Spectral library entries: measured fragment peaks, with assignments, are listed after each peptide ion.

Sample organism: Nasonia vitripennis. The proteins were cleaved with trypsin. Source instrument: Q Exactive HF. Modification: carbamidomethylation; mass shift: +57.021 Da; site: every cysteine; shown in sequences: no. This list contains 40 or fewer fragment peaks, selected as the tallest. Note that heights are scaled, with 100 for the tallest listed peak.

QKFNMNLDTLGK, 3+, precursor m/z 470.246
[101.0711,19%] a1+
[102.0553,18%]
[104.0532,35%] imm(M)
[110.0713,21%]
[120.0809,100%] b2-H2O++
[129.1022,64%] y1-H2O+
[130.0863,15%] y1-NH3+
[136.0756,44%]
[147.1125,34%] y1+
[175.1189,46%]
[185.1647,28%]
[200.1394,13%]
[201.1231,67%] y4-NH3++
[204.1341,71%] y2+
[213.1599,15%]
[219.1489,17%]
[229.1169,21%] int. LD
[240.1338,20%] b2-NH3+
[274.1870,31%]
[278.1541,17%]
[317.2173,31%] y3+
[359.2403,28%]
[387.2700,15%]
[418.2656,47%] y4+
[472.3247,17%]
[481.2882,48%]
[484.2175,17%]
[501.2458,21%] b4-NH3+
[532.7229,18%]
[533.2938,61%] y5+
[559.3562,15%]
[594.3716,27%]
[616.3766,41%]
[646.3784,37%] y6+
[687.4153,25%]
[709.3909,16%]
[723.4146,35%]
[728.4443,35%]
[760.4194,21%] y7+
[816.4547,17%]
Estimated confidence: 0.99

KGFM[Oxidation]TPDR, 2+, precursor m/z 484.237
[70.0658,11%] imm(P)
[72.0812,6%]
[84.0813,100%] imm(K-NH3)
[86.0968,16%]
[101.1076,14%] a1+
[104.0528,3%] imm(M)
[110.0711,8%]
[112.0870,2%] imm(R-NH3)
[120.0806,9%] imm(F)
[129.1022,79%]
[136.0755,18%]
[147.1123,6%]
[169.0968,7%] b2-NH3+
[175.1188,61%] y1+
[186.1233,8%] b2+
[305.1962,9%] a3+
[333.1891,5%] b3+
[370.1722,3%] y3-NH3+
[387.1976,16%] y3+
[416.2253,6%] b4-CH4SO+
[430.2269,3%]
[434.2188,22%]
[443.7244,15%]
[452.2369,82%] prec-CH4SO++
[462.2221,3%] b4-H2O+
[462.7409,7%]
[471.2153,6%] y4-NH3+
[475.2292,7%] prec-H2O++
[475.7229,23%] prec-NH3++
[488.2434,13%] y4+
[503.2821,9%]
[571.2809,14%] y5-CH4SO+
[614.3208,3%]
[635.2830,10%] y5+
[718.3503,10%] y6-CH4SO+
[770.3785,6%]
[775.3728,36%] y7-CH4SO+
[782.3492,6%] y6+
[793.3566,6%] b7+
[839.3747,27%] y7+
Estimated confidence: 0.99

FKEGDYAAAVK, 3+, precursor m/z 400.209
[84.0446,7%] imm(E-H2O)
[84.0812,37%] imm(K-NH3)
[86.0968,100%]
[110.0712,8%]
[115.0866,8%]
[120.0808,48%] imm(F)
[129.1021,80%] y1-H2O+
[130.0862,31%] y1-NH3+
[133.0431,12%]
[136.0755,72%] imm(Y)
[143.0817,12%]
[143.1175,8%]
[147.1125,71%] y1+
[159.0910,13%]
[175.1185,11%]
[183.1487,9%]
[200.1391,20%]
[214.1188,13%] int. AAA
[226.1179,9%]
[228.1341,11%]
[246.1808,24%] y2+
[284.0853,7%]
[317.2177,26%] y3+
[339.2012,6%]
[343.1969,78%]
[348.1549,10%]
[356.6675,13%]
[388.2544,64%] y4+
[404.2281,6%]
[459.2560,17%]
[459.2889,18%] y5+
[460.2734,15%]
[536.2700,7%]
[539.2778,7%]
[571.3103,9%]
[572.3389,17%]
[577.2614,14%] b5+
[588.3345,12%]
[685.3868,53%]
[740.3236,10%] b6+
Estimated confidence: 0.99

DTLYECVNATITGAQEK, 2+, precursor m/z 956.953
[136.0754,24%] imm(Y)
[175.1187,18%]
[199.0711,14%] b2-H2O+
[201.0867,15%]
[217.0810,22%] b2+
[240.1339,18%]
[249.1589,14%]
[258.1446,12%] y2-H2O+
[293.1136,18%] int. YE
[312.1548,82%] b3-H2O+
[330.1653,43%] b3+
[357.2138,13%]
[404.2146,14%] y3+
[453.1434,15%] int. YEC
[493.2271,17%] b4+
[532.2731,42%] y5+
[588.3112,21%]
[622.2701,12%] b5+
[633.3198,77%] y6+
[701.4008,16%]
[746.4040,33%] y7+
[760.3730,14%]
[829.4742,12%]
[830.4379,27%]
[847.4521,50%] y8+
[918.4897,40%] y9+
[943.5210,30%]
[946.4553,23%]
[1032.5309,100%] y10+
[1059.5663,25%]
[1106.5840,30%]
[1131.6033,36%] y11+
[1132.5187,73%]
[1245.6008,23%]
[1291.6335,69%] y12+
[1359.6449,33%]
[1403.6599,12%] y13-NH3+
[1420.6719,53%] y13+
[1472.7263,19%]
[1583.7355,21%] y14+
Estimated confidence: 0.99

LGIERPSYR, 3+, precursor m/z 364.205
[84.0449,1%] imm(E-H2O)
[84.0811,3%]
[86.0968,97%] imm(L/I)
[102.0550,2%] imm(E)
[110.0714,2%]
[112.0869,2%] imm(R-NH3)
[120.0810,5%]
[129.1023,7%]
[130.0863,2%]
[136.0755,2%] imm(Y)
[143.1175,13%] a2+
[147.1123,5%]
[171.1124,13%] b2+
[175.1188,9%] y1+
[197.1279,4%]
[215.1385,10%] int. IE-CO
[229.6341,2%]
[243.1331,8%] int. IE
[257.1602,1%]
[258.1447,3%]
[261.6390,2%] y4++
[262.1387,7%]
[269.1222,2%]
[275.1713,3%]
[312.1541,3%]
[339.6868,6%] y5++
[374.2391,3%]
[404.2085,9%] y6++
[458.2599,20%]
[460.7494,18%] y7++
[471.7423,2%]
[487.3223,11%]
[489.2603,100%] y8++
[522.2642,8%] y4+
[557.3289,2%]
[598.3524,2%]
[614.3497,10%]
[616.3653,7%]
[790.3820,6%] y6-NH3+
[803.3981,3%]
Estimated confidence: 0.99